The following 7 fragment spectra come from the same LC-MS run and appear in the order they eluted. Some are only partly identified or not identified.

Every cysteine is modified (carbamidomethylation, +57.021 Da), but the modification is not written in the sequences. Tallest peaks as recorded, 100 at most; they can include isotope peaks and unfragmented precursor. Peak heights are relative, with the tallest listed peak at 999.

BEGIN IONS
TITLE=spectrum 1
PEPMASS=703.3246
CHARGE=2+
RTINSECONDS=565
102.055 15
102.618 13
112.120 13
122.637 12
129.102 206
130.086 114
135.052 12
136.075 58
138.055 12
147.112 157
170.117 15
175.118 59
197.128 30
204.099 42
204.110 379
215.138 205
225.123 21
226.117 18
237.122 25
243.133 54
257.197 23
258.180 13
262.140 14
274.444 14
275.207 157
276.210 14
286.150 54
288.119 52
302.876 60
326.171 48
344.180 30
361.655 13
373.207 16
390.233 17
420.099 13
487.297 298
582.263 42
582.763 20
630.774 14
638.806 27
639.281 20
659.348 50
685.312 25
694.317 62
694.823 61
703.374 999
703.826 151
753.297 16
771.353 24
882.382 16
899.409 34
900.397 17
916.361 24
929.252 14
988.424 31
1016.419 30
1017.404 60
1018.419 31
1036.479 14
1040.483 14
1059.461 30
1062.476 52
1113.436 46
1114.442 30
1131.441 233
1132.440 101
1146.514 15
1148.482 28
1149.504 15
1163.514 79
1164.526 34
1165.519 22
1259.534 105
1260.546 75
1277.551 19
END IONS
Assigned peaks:
147.112 y1
275.207 y2
390.233 y3
771.353 y6
899.409 y7
1062.476 y8
1163.514 y9
582.263 y9^2
638.806 y10^2
243.133 b2
344.180 b3
1016.419 b8
1131.441 b9
1259.534 b10
129.102 y1-18
130.086 y1-17
257.197 y2-18
258.180 y2-17
373.207 y3-17
882.382 y7-17
225.123 b2-18
326.171 b3-18
1113.436 b9-18
102.055 a1
215.138 a2
988.424 a8
694.317 parent-18^2
136.075 Y immonium
276.210 y2 13C
582.763 y9^2 13C
694.823 parent-18^2 13C
1114.442 b9-18 13C
1132.440 b9 13C
1164.526 y9 13C
1165.519 y9 13C2
1260.546 b10 13C
Sequence: ELTYQTEEDKK, carrying a sodium ion in place of a proton (+21.982 Da) at an undetermined site
ID confidence: high
Neutral mass: 1404.635 Da

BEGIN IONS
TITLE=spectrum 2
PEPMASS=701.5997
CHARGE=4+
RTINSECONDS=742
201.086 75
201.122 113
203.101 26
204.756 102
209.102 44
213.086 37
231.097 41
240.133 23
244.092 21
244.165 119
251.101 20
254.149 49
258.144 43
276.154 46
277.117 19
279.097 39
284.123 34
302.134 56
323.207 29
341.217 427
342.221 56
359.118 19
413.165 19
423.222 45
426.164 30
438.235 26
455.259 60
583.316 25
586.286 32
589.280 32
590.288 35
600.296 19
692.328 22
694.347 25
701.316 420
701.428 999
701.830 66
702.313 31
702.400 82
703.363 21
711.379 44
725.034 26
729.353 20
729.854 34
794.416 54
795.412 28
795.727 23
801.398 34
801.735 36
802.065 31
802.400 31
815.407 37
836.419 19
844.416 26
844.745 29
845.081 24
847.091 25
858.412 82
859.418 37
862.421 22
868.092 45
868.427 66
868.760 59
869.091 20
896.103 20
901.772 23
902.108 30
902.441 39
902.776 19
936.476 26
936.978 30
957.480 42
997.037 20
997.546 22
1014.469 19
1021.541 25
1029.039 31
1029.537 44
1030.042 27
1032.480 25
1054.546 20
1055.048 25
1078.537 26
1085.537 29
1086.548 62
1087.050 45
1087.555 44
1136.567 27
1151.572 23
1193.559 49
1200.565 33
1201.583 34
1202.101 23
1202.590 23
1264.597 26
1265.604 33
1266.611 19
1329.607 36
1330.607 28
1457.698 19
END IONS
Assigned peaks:
244.165 y2
341.217 y3
455.259 y4
583.316 y5
711.379 y6
858.412 y7
957.480 y8
1085.537 y9
1200.565 y10
1329.607 y11
1457.698 y12
729.353 y12^2
836.419 y14^2
936.476 y16^2
1029.039 y18^2
1086.548 y19^2
1201.583 y21^2
801.398 y21^3
844.416 y22^3
868.092 y23^3
901.772 y24^3
201.122 b2
1032.480 b10
323.207 y3-18
438.235 y4-17
694.347 y6-17
794.416 y7-64
1021.541 y9-64
1136.567 y10-64
1265.604 y11-64
997.037 y18-64^2
1054.546 y19-64^2
254.149 b3-18
1014.469 b10-18
201.086 AE internal
203.101 ET-28 internal
213.086 ET-18 internal
231.097 ET internal
240.133 KE-18 internal
244.092 DQ internal
258.144 KE internal
284.123 TAE-18 internal
302.134 TAE internal
342.221 y3 13C
729.854 y12^2 13C
795.412 y7-64 13C
801.735 y21^3 13C
802.065 y21^3 13C2
802.400 y21^3 13C3
844.745 y22^3 13C
845.081 y22^3 13C2
859.418 y7 13C
868.427 y23^3 13C
868.760 y23^3 13C2
869.091 y23^3 13C3
902.108 y24^3 13C
902.441 y24^3 13C2
902.776 y24^3 13C3
936.978 y16^2 13C
997.546 y18-64^2 13C
1029.537 y18^2 13C
1030.042 y18^2 13C2
1055.048 y19-64^2 13C
1087.050 y19^2 13C
1087.555 y19^2 13C2
1266.611 y11-64 13C
1330.607 y11 13C
Sequence: VTAETEN[Deamidated]GKTVTIKEDQVM[Oxidation]QQNPPK picked at isotope +1
ID confidence: high
Neutral mass: 2802.370 Da (M+1 peak)

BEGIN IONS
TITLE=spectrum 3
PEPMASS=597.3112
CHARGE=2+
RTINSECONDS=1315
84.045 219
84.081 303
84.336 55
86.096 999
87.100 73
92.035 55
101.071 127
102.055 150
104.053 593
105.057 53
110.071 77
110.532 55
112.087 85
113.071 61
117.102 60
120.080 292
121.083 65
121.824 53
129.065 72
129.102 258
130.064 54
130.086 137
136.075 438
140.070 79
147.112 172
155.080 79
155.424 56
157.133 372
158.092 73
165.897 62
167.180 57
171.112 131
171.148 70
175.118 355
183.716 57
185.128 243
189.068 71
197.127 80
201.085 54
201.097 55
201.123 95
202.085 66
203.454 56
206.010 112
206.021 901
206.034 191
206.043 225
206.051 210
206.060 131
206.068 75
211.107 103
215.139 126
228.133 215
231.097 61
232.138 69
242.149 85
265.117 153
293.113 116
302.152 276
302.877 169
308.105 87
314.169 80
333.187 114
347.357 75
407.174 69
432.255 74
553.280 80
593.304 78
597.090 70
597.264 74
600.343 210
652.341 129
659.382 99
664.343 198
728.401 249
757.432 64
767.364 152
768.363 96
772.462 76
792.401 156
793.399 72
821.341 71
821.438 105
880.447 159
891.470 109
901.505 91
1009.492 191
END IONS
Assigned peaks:
175.118 y1
333.187 y3
593.304 y5
664.343 y6
792.401 y7
891.470 y8
171.112 b2
302.152 b3
158.092 y1-17
600.343 y6-64
728.401 y7-64
84.045 Q-17 immonium
86.096 L/I immonium
101.071 Q immonium
104.053 M immonium
112.087 R-17 immonium
87.100 L/I immonium 13C
105.057 M immonium 13C
793.399 y7 13C
Sequence: LGMVQAIM[Oxidation]SAR picked at isotope +1
ID confidence: high
Neutral mass: 1192.608 Da (M+1 peak)
Probably co-isolated: ALELDSNLYR, 2+, precursor 597.31. Ions: b2 185.128, b3 314.169, y5 652.341, y6 767.364, y7 880.447, y8 1009.492

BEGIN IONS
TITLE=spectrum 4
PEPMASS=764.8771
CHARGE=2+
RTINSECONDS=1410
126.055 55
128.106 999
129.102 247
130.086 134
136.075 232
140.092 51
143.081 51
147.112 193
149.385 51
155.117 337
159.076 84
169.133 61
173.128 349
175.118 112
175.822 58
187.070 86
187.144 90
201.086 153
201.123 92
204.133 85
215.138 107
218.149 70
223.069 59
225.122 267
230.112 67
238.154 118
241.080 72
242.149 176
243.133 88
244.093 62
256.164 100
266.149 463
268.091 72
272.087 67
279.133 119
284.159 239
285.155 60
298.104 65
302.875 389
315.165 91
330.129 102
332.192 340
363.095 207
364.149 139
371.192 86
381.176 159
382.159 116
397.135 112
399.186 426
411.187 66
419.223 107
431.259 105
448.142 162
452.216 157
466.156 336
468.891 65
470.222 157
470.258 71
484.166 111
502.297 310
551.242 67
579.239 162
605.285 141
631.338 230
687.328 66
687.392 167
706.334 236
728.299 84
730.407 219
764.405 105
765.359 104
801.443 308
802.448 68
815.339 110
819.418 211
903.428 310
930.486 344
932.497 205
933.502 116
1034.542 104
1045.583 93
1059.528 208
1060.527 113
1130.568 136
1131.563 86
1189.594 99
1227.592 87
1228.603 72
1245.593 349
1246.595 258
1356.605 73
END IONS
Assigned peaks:
147.112 y1
218.149 y2
332.192 y3
431.259 y4
502.297 y5
631.338 y6
730.407 y7
801.443 y8
930.486 y9
1059.528 y10
1130.568 y11
1245.593 y12
687.328 y13^2
284.159 b2
399.186 b3
470.222 b4
728.299 b6
129.102 y1-18
130.086 y1-17
201.123 y2-17
315.165 y3-17
266.149 b2-18
381.176 b3-18
382.159 b3-17
452.216 b4-18
128.106 a1
256.164 a2
371.192 a3
159.076 DA-28 internal
187.070 DA internal
201.086 AE internal
244.093 QD internal
285.155 AVN internal
330.129 AEE internal
802.448 y8 13C
1060.527 y10 13C
1131.563 y11 13C
1246.595 y12 13C
Sequence: [Acetyl]-LQDAEEAVEAVNAK
ID confidence: high
Precursor mass error: -1.3 ppm; Neutral mass: 1527.740 Da

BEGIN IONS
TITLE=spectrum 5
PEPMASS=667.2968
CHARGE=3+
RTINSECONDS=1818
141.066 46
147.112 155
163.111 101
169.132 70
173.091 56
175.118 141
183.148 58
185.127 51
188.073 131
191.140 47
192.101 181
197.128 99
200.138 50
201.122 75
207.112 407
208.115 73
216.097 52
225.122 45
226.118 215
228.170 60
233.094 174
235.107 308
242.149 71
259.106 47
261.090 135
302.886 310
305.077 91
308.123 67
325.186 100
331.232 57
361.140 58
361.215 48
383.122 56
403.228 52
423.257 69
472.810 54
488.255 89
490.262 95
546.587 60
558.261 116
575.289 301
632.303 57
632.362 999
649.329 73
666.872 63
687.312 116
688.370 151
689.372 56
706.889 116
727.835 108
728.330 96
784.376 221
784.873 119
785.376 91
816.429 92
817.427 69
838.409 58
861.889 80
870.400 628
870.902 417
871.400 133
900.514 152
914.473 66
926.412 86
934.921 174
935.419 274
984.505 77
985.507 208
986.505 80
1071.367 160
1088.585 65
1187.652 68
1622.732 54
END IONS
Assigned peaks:
175.118 y1
488.255 y4
575.289 y5
688.370 y6
816.429 y7
727.835 y12^2
784.376 y13^2
870.400 y15^2
934.921 y16^2
261.090 b2
1071.367 b9
558.261 y5-17
861.889 y15-17^2
926.412 y16-17^2
233.094 a2
689.372 y6 13C
728.330 y12^2 13C
784.873 y13^2 13C
785.376 y13^2 13C2
817.427 y7 13C
870.902 y15^2 13C
871.400 y15^2 13C2
935.419 y16^2 13C
Sequence: MEGDLNEMEIQLSQANR plus a sodium ion in place of a proton (+21.982 Da), site not determined
ID confidence: high
Neutral mass: 1998.869 Da

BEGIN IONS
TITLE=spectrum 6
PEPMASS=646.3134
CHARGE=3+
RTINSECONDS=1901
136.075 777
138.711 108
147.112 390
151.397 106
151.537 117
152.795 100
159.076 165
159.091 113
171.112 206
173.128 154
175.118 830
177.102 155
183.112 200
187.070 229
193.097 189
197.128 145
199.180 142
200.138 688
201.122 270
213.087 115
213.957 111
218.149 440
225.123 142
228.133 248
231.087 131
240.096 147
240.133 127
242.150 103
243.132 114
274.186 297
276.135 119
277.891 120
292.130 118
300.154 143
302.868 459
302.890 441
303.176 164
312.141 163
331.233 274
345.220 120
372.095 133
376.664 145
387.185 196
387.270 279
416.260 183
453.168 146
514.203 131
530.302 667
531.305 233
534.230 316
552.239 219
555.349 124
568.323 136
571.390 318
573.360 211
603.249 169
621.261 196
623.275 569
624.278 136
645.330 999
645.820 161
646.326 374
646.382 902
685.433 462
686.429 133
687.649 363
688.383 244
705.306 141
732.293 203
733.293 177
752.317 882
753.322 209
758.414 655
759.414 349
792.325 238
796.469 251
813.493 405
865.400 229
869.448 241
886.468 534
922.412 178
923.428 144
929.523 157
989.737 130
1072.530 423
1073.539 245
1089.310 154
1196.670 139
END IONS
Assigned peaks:
175.118 y1
303.176 y2
416.260 y3
530.302 y4
758.414 y6
886.468 y7
1072.530 y9
453.168 b4
552.239 b5
623.275 b6
312.141 b6^2
752.317 b7
376.664 b7^2
865.400 b8
922.412 b9
869.448 y7-17
534.230 b5-18
300.154 VAE internal
387.185 ADTV internal
531.305 y4 13C
624.278 b6 13C
753.322 b7 13C
759.414 y6 13C
1073.539 y9 13C
Sequence: [Formyl]-HADTVAELGEQIDNLQR
ID confidence: moderate
Other candidates: HADT[Formyl]VAELGEQIDNLQR, very low
The fragments leave the site open.
Neutral mass: 1935.918 Da

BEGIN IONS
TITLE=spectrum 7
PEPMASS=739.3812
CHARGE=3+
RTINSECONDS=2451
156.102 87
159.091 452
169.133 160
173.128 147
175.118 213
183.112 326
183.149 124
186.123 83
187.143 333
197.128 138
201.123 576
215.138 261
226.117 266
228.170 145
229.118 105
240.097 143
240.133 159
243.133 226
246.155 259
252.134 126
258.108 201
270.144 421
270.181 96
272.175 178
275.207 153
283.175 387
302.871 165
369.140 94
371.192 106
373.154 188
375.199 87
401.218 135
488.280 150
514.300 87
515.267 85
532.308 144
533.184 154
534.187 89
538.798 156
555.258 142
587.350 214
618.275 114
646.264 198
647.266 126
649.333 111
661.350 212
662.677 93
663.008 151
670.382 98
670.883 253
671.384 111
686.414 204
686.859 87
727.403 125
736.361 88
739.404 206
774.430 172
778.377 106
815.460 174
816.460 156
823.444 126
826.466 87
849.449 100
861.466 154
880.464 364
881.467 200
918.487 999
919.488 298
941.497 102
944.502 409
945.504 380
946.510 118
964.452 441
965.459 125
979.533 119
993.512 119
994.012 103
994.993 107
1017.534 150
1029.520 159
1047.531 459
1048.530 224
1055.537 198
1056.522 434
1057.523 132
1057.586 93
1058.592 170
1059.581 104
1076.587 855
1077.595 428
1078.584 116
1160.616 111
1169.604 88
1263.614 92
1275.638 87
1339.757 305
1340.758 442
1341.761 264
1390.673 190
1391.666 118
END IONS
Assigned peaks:
275.207 y2
532.308 y4
661.350 y5
774.430 y6
861.466 y7
918.487 y8
1047.531 y9
1160.616 y10
1275.638 y11
1390.673 y12
994.993 y17^2
228.170 b2
727.403 b6
826.466 b7
941.497 b8
1056.522 b9
1169.604 b10
514.300 y4-18
1029.520 y9-18
515.267 y9-18^2
736.361 y13-18^2
371.192 LEQ internal
919.488 y8 13C
1048.530 y9 13C
1057.523 b9 13C
1391.666 y12 13C
Sequence: VKLEQQ[Deamidated]VDDLEGSLEQEKK
ID confidence: low
Other candidates: VKLEQ[Deamidated]QVDDLEGSLEQEKK, low
The fragments leave the site open.
Neutral mass: 2215.122 Da

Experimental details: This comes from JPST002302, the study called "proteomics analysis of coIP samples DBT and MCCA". The specimen is from Mus musculus. Experimental condition: genotype: wild type; treatment: anti-DBT antibody pull-down. Digestion: trypsin. Fragmentation by HCD; spectra measured on Q Exactive.